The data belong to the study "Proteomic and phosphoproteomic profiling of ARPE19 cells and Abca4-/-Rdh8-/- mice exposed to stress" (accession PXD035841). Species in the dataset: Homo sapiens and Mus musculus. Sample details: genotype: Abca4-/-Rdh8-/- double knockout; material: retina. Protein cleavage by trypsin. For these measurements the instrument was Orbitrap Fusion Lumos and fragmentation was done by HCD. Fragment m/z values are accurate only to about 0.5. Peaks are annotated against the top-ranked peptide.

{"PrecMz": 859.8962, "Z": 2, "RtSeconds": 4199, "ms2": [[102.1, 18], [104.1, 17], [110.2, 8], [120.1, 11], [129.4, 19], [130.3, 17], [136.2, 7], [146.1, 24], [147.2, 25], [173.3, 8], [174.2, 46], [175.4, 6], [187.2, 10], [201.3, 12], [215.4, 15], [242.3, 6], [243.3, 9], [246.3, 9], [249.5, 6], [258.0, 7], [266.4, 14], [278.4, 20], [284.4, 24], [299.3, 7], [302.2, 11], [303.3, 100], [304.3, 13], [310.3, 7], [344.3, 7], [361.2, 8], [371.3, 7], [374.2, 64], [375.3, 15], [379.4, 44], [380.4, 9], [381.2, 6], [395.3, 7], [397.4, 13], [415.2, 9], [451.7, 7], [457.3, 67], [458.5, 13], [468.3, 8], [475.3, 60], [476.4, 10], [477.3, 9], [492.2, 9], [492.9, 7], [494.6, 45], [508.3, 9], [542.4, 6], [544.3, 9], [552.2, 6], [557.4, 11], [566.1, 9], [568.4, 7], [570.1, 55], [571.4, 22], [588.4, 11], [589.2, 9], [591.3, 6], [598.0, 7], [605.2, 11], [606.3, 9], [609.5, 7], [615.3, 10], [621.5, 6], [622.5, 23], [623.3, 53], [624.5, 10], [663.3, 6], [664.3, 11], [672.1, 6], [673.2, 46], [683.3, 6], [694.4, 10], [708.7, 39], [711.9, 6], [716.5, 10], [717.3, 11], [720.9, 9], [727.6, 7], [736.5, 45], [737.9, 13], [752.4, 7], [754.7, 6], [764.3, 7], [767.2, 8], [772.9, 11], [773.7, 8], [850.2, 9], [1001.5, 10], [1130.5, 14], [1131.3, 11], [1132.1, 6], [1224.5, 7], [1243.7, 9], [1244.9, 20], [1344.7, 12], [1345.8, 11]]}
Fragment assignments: y5 = 623.3, y11^2 = 673.2, y6 = 736.5, y3 = 379.4, y12^2 = 708.7, y1 or a1 = 147.2, y10^2 = 622.5, b5-H2O = 571.4, y2 = 278.4, imm(M) = 104.1, b3 = 375.3, y11 = 1344.7, y13^2 = 772.9, y11 13C = 1345.8, y8 = 1001.5, y5 13C = 624.5, y10 = 1243.7, y3 13C = 380.4, y9^2 = 566.1, imm(H) = 110.2, y3-H2O = 361.2
Putative IDs:
1) (+43.01)-MEATLEQHLEDTMK: 85%
Modified residues: carbamylation on the N-terminus
Theoretical neutral mass: 1717.7651 Da
Matched intensity: 28%
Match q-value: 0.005